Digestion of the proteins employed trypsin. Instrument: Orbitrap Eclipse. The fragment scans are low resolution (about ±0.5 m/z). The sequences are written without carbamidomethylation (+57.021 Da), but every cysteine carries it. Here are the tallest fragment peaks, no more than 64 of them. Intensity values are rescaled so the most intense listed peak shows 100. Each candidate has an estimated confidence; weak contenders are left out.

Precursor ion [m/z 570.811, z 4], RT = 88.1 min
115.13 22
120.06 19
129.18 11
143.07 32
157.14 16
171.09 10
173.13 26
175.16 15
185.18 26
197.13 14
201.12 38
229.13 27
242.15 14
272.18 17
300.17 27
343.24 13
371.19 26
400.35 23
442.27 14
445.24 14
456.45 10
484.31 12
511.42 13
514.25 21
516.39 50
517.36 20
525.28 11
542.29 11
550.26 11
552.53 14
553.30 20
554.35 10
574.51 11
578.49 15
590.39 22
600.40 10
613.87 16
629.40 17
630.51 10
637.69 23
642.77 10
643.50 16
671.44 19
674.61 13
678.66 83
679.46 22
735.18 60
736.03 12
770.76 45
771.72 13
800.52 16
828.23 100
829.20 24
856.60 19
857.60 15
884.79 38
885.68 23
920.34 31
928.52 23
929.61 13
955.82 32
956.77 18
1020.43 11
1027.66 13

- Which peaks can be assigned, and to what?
  - a2, 115.13
- b2, 143.07
- y1-18, 157.14
- y1, 175.16
- b3, 242.15
- b4, 371.19
- y3, 400.35
- b5, 442.27
- y14(3+) or y9(2+), 514.25
- y15(3+), 552.53
- y10(2+), 578.49
- y5, 600.40
- y17(3+), 613.87
- y11(2+), 642.77
- y6, 671.44
- y12(2+), 678.66
- y13(2+), 735.18
- y14(2+), 770.76
- y7, 800.52
- y15(2+), 828.23
- y16(2+), 884.79
- y17(2+), 920.34
- y8, 928.52
- y8 iso1, 929.61
- y18(2+), 955.82
- y19(2+), 1020.43
- y9, 1027.66

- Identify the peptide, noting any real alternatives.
  AAVEAALDALAEKVQEAAEPKR
ID confidence: high